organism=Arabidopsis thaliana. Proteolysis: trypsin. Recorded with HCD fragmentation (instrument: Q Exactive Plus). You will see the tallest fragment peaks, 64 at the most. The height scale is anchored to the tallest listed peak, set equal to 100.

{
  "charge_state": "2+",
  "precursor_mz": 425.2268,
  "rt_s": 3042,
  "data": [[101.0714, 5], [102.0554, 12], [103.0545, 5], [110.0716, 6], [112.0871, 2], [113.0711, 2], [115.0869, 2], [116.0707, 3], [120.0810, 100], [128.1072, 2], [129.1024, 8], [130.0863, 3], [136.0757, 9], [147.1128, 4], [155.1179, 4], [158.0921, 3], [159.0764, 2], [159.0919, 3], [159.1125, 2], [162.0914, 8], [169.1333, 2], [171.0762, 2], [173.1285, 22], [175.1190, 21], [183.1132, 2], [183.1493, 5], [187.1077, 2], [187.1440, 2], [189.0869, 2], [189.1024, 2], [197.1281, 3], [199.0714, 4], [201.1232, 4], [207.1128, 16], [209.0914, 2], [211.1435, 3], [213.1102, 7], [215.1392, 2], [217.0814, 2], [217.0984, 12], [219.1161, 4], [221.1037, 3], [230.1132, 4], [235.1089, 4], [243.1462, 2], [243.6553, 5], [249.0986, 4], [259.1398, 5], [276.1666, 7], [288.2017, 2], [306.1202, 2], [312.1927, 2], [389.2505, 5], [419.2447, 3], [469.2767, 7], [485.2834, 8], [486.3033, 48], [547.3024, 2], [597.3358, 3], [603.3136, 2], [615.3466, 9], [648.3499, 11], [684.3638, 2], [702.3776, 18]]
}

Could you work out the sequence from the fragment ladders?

The precursor has m/z 425.2268 and charge 2+, which gives a neutral mass of 848.439 Da.

From the C-terminus, the y series, with water plus one proton (19.018) as its origin:
y1 175.1190: +156.1012 = R
y2 276.1666: +101.0476 = T
y3 389.2505: +113.0839 = L/I
y4 486.3033: +97.0528 = P
y5 615.3466: +129.0433 = E
y6 702.3776: +87.0310 = S
Gap from the last y ion to MH+: 147.07 = F

It matches FSEPLTR, which is 848.439 Da by calculation. The steps do not tell L from I, so the letters chosen there are not shown by the ladders.

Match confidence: 99%
Assigned peaks: 175.1190 y1; 276.1666 y2; 389.2505 y3; 486.3033 y4; 243.6553 y4 2+; 615.3466 y5; 702.3776 y6; 235.1089 b2; 158.0921 y1-NH3; 259.1398 y2-NH3; 469.2767 y4-NH3; 597.3358 y5-H2O; 684.3638 y6-H2O; 217.0984 b2-H2O; 207.1128 a2; 183.1493 internal PL-CO; 187.1440 internal LT-CO; 189.0869 internal SE-CO; 197.1281 internal LT-H2O; 199.0714 internal SE-H2O; 211.1435 internal PL; 215.1392 internal LT; 217.0814 internal SE; 312.1927 internal PLT; 102.0554 imm(E); 112.0871 imm(R-NH3); 120.0810 imm(F)